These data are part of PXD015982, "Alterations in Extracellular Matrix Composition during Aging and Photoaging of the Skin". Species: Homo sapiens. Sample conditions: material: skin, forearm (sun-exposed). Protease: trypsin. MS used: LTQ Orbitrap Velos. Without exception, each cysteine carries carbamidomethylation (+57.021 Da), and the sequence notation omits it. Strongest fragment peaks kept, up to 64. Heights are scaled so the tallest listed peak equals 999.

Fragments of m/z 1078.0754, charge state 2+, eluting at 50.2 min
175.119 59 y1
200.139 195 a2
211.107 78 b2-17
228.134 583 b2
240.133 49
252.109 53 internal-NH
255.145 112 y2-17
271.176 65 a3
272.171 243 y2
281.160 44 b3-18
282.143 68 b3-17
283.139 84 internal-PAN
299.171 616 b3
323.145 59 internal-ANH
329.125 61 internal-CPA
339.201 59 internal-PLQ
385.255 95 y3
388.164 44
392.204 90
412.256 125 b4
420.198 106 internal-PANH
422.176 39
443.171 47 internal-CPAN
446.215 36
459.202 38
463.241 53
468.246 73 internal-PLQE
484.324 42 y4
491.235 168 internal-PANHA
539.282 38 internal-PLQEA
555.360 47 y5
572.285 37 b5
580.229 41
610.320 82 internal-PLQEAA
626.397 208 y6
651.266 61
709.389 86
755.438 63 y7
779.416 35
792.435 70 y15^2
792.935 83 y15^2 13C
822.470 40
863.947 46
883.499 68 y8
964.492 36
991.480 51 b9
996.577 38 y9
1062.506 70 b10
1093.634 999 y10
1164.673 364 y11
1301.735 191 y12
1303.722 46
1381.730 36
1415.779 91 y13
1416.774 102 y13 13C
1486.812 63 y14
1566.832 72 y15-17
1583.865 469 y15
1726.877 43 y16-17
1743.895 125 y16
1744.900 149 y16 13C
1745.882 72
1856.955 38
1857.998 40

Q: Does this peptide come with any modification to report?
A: No, nothing to report.

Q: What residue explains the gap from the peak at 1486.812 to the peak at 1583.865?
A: The two peaks differ by 97.053; this matches proline (P), residue mass 97.053.

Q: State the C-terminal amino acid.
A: It is arginine (R).

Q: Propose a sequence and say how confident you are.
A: NLALCPANHAPLQEAAVIPR [near certain, 99%]